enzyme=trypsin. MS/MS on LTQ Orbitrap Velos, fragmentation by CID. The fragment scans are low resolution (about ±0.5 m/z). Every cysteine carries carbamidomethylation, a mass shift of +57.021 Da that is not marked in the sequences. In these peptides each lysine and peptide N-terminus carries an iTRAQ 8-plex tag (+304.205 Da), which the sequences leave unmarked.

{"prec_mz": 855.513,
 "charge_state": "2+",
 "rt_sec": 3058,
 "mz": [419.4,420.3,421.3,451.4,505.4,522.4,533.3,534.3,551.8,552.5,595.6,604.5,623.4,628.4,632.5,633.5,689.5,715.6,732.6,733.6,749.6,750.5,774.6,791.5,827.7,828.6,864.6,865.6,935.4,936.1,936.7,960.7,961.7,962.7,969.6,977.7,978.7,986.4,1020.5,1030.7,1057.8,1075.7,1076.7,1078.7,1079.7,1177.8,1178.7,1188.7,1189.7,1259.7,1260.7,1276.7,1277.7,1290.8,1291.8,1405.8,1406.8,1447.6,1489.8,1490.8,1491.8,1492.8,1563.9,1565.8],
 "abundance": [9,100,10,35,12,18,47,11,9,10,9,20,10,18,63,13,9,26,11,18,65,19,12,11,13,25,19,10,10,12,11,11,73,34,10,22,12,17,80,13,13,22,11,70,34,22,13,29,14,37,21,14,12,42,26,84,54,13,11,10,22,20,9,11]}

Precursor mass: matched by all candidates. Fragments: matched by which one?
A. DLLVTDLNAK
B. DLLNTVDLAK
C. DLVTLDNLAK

DLVTLDNLAK, listed as C. How many b and y ions match? 11 for A, 11 for B and 16 for C.

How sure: 0.99
Fragment ions: 420.3 b(1); 961.7 b(6); 1078.7 y(7); 749.6 y(4); 632.5 b(3); 533.3 b(2); 1290.8 y(9); 1259.7 b(9); 451.4 y(1); 962.7 b(6) M+1; 1079.7 y(7) M+1; 1188.7 b(8); 715.6 b(4)-H2O; 1291.8 y(9) M+1; 828.6 b(5)-H2O; 1075.7 b(7); 977.7 y(6); 1177.8 y(8); 1260.7 b(9) M+1; 604.5 a(3); 864.6 y(5); 750.5 y(4) M+1; 522.4 y(2); 733.6 b(4); 1189.7 b(8) M+1; 633.5 b(3) M+1; 1178.7 y(8) M+1; 505.4 a(2) or y(2)-NH3; 978.7 y(6) M+1; 534.3 b(2) M+1; 1076.7 b(7) M+1; 865.6 y(5) M+1; 421.3 b(1) M+1